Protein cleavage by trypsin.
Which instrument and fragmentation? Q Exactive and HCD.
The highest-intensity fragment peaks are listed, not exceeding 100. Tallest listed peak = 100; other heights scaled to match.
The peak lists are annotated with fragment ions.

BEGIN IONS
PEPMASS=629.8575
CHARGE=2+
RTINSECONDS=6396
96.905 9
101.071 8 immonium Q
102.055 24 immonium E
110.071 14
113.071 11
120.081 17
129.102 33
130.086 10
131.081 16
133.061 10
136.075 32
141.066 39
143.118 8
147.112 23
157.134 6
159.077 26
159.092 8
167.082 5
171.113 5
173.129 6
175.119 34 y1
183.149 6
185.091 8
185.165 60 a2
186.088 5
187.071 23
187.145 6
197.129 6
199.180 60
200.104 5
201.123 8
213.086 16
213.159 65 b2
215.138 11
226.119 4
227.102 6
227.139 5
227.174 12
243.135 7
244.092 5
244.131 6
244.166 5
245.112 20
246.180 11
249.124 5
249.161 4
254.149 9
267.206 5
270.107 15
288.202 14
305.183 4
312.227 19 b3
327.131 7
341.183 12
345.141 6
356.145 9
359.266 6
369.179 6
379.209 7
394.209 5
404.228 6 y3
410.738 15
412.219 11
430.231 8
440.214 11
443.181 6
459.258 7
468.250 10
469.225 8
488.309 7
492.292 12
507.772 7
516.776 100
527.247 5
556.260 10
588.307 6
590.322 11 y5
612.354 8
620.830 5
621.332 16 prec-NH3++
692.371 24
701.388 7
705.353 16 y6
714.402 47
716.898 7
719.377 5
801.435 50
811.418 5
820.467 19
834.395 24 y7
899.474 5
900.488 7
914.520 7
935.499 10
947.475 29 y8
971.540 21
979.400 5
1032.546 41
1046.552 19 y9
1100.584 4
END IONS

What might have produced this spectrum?
#1 VLVIEDSVTQR - 0.95
Probable co-eluting peptide: LIPDKAELGFR, charge 2, m/z 629.86; its peaks: b2 227.174, y3 379.209, y4 492.292, y6 692.371, y7 820.467, y9 1032.546